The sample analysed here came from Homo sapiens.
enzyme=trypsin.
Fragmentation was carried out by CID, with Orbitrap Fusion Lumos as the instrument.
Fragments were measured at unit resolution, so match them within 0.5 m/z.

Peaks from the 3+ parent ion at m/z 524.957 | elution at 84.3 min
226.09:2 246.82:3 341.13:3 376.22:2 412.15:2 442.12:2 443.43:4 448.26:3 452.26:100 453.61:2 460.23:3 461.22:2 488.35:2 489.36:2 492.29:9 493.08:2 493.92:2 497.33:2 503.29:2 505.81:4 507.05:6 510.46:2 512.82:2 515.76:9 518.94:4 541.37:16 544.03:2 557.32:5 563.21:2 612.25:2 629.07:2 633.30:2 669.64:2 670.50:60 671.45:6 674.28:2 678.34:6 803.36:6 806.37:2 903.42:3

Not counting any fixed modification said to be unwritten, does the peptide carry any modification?
Yes (a TMT 6/10/11-plex tag on the N-terminus).

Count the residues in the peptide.
Number of residues: 12.

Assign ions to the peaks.
492.29 (y4), 246.82 (y4 2+), 563.21 (y5 +A), 678.34 (y6 +D), 806.37 (y7 +Q), 903.42 (y8 +P), 452.26 (y8 2+), 557.32 (b3 +[+229.1629]-VDL), 670.50 (b4 +L), 448.26 (b6 2+ +PQ), 505.81 (b7 2+ +D), 541.37 (b8 2+ +A), 671.45 (b4 isotope)

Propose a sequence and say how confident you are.
[+229.1629]-VDLLPQDAPGYR (very high)

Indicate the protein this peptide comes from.
Nitric oxide-associated protein 1 (NOA1, Q8NC60), residues 250 to 261.

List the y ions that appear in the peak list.
y4, y5, y6, y7 and y8.

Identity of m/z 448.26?
Peak m/z 448.26 -> b6 2+: the first 6 residues (VDLLPQ), charge 2+.

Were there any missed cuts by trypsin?
There are none.